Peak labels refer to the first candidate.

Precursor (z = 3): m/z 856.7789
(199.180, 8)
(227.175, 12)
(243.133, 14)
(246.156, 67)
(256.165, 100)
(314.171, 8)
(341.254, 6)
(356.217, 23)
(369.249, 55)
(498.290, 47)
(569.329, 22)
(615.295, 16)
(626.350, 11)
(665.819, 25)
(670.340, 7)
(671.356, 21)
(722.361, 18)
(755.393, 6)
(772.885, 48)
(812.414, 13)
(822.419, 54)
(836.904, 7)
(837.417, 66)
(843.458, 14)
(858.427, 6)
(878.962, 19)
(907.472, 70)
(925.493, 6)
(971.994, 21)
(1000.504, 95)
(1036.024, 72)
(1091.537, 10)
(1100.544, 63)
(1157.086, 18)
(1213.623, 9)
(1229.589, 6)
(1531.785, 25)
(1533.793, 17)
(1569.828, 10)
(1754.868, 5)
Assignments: int(LL-CO) 199.180 | int(LL) 227.175 | int(LE) 243.133 | y2 246.156 | b2 256.165 | int(LEA) 314.171 | a3 341.254 | int(LLE) 356.217 | b3 369.249 | b4 498.290 | b5 569.329 | y12^2 615.295 | b6 626.350 | y13^2 665.819 | y6 671.356 | y14^2 722.361 | b7 755.393 | y15^2 772.885 | b8 812.414 | y16^2 822.419 | y17^2 878.962 | y18^2 907.472 | b9 925.493 | y19^2 971.994 | y20^2 1000.504 | y21^2 1036.024 | y22-H2O^2 1091.537 | y22^2 1100.544 | y23^2 1157.086 | y24^2 1213.623 | y12 1229.589
Putative peptide: (+43.01)-VLLEAGEGLVTITPTTGSDGRPDAR
Certainty: 0.99
Modified residues: carbamylation on the N-terminus; Monoisotopic mass: 2567.3191 Da; Precursor mass error: -1.6 ppm; Protein: Dipeptidyl peptidase 3 (DPP3, Q9NY33); Location: 578-602; Measured neutral mass: 2567.315 Da

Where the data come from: Sample origin: Homo sapiens. The sample: strain: BT-474; material: cultured breast cancer cells; extract: full proteome, hydrophilic strong anion exchange fractionation; fraction: 10. enzyme=trypsin. Precursor fragmentation: HCD.